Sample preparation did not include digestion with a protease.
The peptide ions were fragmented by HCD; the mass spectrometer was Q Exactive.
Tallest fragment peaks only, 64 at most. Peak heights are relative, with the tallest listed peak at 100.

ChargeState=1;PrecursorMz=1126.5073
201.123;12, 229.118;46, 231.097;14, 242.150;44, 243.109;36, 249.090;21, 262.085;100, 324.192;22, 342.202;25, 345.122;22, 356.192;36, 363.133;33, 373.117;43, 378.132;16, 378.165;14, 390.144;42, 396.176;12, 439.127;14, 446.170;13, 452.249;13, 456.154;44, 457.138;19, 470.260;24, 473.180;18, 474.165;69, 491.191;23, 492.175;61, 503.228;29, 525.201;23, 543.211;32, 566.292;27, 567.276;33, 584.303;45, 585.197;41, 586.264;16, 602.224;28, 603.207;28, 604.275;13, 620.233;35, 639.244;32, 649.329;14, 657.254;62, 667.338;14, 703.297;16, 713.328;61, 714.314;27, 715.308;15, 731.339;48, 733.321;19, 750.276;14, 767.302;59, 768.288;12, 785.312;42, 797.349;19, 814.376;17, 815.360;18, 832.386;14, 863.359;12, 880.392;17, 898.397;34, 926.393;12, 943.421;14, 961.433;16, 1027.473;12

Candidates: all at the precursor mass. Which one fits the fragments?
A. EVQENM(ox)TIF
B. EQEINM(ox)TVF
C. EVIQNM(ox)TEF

C, sequence EVIQNM(ox)TEF. Counting the matched b and y ions gives 3 for A, 1 for B and 12 for C.

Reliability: 0.99
Fragment ions:
a2 201.123
b2 229.118
internal-TE 231.097
internal-IQ 242.150
internal-QN 243.109
internal-M(ox)T 249.090
internal-NM(ox) 262.085
b3 342.202
internal-NM(ox)T-18 345.122
internal-IQN 356.192
internal-NM(ox)T 363.133
internal-M(ox)TE 378.132
y3-18 378.165
internal-QNM(ox) 390.144
y3 396.176
b4-18 452.249
b4 470.260
internal-QNM(ox)T 491.191
internal-NM(ox)TE 492.175
internal-IQNM(ox) 503.228
y4-18 525.201
y4 543.211
b5-18 566.292
b5-17 567.276
b5 584.303
y5-18 639.244
y5 657.254
b6-64 667.338
b6-18 713.328
b6-17 714.314
b6 731.339
y6-18 767.302
y6-17 768.288
y6 785.312
b7-18 814.376
b7-17 815.360
b7 832.386
y7-18 880.392
y7 898.397
b8-18 943.421
b8 961.433